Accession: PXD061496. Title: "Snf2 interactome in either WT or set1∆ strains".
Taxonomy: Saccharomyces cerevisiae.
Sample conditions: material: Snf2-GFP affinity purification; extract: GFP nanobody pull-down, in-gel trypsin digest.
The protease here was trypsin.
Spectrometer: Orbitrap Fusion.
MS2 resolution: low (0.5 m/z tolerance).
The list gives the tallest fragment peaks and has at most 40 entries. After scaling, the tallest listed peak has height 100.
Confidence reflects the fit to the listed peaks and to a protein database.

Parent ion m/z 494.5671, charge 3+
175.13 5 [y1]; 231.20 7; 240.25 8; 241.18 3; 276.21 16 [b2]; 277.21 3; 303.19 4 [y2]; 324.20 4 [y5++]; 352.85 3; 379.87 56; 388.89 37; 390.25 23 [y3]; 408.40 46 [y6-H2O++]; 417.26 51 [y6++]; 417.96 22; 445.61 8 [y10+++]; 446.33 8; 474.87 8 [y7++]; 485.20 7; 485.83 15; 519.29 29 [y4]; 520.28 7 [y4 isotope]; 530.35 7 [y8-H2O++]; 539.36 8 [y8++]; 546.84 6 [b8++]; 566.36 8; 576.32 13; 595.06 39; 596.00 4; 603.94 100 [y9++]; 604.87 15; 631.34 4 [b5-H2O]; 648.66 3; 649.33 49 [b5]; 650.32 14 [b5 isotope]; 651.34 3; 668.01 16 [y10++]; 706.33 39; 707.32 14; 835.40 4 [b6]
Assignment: FKEEDE[+57.0215]KESQR, possible, 40%; FKEED[+57.0215]EKESQR, unlikely, 15%; FKEE[+57.0215]DEKESQR, unlikely, 10%; other, unlikely, 35%